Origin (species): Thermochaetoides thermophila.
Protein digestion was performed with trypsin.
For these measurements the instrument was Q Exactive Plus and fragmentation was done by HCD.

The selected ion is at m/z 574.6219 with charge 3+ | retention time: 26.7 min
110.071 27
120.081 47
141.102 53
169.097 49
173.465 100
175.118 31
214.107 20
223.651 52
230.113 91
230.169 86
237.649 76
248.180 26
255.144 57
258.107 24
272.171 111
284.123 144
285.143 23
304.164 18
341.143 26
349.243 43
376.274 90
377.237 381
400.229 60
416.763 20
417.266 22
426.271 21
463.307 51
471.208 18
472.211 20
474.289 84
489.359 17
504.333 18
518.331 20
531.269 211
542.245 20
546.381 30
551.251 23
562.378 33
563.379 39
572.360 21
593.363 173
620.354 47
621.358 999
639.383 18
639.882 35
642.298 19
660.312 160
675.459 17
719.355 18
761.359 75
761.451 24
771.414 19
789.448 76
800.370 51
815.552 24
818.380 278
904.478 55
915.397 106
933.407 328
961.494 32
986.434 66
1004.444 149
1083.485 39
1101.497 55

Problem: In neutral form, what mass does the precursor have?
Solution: M = (m/z − 1.00728) × 3 = 1720.844 Da.

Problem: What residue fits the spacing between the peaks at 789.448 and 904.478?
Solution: Spacing 115.030 -> aspartate (D), residue mass 115.027.

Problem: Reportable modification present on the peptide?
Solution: Yes. The peptide carries the following: a TMT 6/10/11-plex tag on the N-terminus.

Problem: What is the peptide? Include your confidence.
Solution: {"[+229.1629]-FPFPADGTEMQPR": "confident"}

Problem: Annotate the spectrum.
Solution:
b3	621.36
b1	377.24
y8	933.41
y7	818.38
y4	531.27
a3	593.36
y5	660.31
y9	1004.44
internal PAD	284.12
y2	272.17
y8-H2O	915.40
whole tag	230.17
b2	474.29
b5	789.45
y6	761.36
y9-H2O	986.43
y3	400.23
y2-NH3	255.14
y10	1101.50
b6	904.48
internal PA-CO	141.10
y7-H2O	800.37
internal PA	169.10
imm F	120.08
a1	349.24
y10-H2O	1083.49
b7	961.49
y1	175.12
internal PADG	341.14
a5	761.45
y10²⁺	551.25
y10-H2O²⁺	542.25
y5-H2O	642.30

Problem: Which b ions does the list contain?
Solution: b1, b2, b3, b5, b6 and b7.

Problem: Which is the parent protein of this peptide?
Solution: Protein kinase domain-containing protein (CTHT_0070670, G0SHN5, Chaetomium thermophilum), residues 415 to 427.